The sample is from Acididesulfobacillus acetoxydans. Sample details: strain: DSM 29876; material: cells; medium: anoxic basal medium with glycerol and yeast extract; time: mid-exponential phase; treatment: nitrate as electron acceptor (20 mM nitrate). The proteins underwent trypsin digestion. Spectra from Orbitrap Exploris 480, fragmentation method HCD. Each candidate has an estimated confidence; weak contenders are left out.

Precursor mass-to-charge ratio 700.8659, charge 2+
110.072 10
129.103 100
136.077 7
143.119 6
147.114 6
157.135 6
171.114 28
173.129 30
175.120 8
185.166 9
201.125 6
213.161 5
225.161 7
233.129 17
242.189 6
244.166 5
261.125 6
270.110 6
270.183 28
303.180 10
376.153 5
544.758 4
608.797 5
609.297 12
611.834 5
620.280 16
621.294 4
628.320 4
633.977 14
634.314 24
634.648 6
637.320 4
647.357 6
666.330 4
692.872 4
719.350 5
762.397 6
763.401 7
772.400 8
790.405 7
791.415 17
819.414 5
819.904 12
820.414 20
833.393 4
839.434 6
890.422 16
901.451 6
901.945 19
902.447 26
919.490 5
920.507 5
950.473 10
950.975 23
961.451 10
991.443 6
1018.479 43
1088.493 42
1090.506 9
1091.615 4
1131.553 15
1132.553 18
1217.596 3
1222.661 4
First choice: VAVLGAGNVAMDGAR
Confidence: 90%
Mods: none
Theoretical neutral mass: 1399.7242 Da
Bonds covered: 10 of 14
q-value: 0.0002
Protein match: Ferredoxin-NADP+ reductase (DEACI_2509, A0A8S0VXP4)
Residues: 283-297
Peak labels: a2 (143.119), b2 (171.114), y1 (175.120), a3 (242.189), b3 (270.183), y3 (303.180), y6 (620.280), y7 (719.350), y8 (833.393), y9 (890.422), y10 (961.451), y11 (1018.479), y12 (1131.553), y12 M+1 (1132.553)